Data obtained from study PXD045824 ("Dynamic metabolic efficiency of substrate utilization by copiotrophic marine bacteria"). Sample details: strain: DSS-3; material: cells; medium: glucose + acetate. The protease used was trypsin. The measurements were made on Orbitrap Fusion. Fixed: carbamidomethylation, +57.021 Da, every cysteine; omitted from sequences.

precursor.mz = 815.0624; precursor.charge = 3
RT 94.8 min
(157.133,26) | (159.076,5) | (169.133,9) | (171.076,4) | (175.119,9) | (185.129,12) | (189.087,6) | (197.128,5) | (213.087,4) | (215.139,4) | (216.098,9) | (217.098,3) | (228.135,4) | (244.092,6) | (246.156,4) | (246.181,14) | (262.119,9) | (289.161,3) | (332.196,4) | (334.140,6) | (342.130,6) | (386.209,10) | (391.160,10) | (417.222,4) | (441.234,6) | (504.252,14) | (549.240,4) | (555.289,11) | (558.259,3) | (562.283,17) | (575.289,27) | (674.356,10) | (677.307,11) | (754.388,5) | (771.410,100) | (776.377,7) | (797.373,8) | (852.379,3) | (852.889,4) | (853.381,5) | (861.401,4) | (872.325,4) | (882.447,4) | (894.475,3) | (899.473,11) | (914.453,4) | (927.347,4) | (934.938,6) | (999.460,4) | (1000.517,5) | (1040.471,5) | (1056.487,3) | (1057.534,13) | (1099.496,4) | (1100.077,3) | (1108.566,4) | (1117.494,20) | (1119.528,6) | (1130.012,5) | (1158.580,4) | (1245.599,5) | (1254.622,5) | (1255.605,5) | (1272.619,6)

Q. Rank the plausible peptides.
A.
1) STYGTGCFALLNTGTQPVASQNR | very strong

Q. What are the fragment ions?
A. 175.119 [y(1)]; 289.161 [y(2)]; 417.222 [y(3)]; 504.252 [y(4)]; 575.289 [y(5)]; 674.356 [y(6)]; 771.410 [y(7)]; 386.209 [y(7)²⁺]; 899.473 [y(8)]; 1000.517 [y(9)]; 1057.534 [y(10)]; 1158.580 [y(11)]; 1272.619 [y(12)]; 189.087 [b(2)]; 558.259 [y(5)-NH3]; 754.388 [y(7)-NH3]; 882.447 [y(8)-NH3]; 441.234 [y(8)-H2O²⁺]; 1254.622 [y(12)-H2O]; 1255.605 [y(12)-NH3]; 1119.528 [y(21)-NH3²⁺]; 171.076 [b(2)-H2O]; 334.140 [b(3)-H2O]; 391.160 [b(4)-H2O]; 159.076 [int GT]; 169.133 [int PV-CO]; 197.128 [int PV]; 216.098 [int NT]; 228.135 [int LN]
Probably co-isolated: AIFNEFQGGSFKPEDVDGSGDVK [z=3] - 185.129 [b(2)]; 246.181 [y(2)]; 332.196 [b(3)]; 562.283 [y(6)]; 677.307 [y(7)]; 776.377 [y(8)]; 1117.494 [y(11)]; 1245.599 [y(12)]